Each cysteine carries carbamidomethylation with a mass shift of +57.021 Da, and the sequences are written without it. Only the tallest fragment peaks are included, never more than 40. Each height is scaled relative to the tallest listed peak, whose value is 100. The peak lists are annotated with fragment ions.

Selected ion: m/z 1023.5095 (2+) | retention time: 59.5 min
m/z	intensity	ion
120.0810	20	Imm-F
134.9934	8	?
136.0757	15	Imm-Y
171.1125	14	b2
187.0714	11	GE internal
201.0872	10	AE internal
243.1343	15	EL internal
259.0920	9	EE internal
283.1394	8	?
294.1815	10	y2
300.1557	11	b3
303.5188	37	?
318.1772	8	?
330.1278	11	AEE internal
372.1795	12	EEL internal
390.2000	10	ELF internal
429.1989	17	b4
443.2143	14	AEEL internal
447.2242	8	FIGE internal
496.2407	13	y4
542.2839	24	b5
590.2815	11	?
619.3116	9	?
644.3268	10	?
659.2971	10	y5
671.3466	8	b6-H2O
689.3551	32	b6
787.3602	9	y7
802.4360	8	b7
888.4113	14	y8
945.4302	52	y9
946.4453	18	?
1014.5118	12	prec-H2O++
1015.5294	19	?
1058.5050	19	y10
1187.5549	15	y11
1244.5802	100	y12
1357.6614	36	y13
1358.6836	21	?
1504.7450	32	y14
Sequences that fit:
#1 VAEELFIGEIGTGAYSDFK (confidence 99%)
Mods: none
Elemental formula: C94H140N20O31
Monoisotopic mass: 2044.9993 Da
Precursor mass error: +2.5 ppm
Explained intensity: 79%
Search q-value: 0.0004

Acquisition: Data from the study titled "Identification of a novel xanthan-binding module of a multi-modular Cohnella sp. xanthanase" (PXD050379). The sample originates from Cohnella sp. Sample conditions: strain: 56 VKM B-36720; genome: JAZDQE000000000; material: culture supernatant (secretome); extract: in-gel tryptic digest. Proteolysis: trypsin. For these measurements the instrument was Q Exactive HF and fragmentation was done by HCD.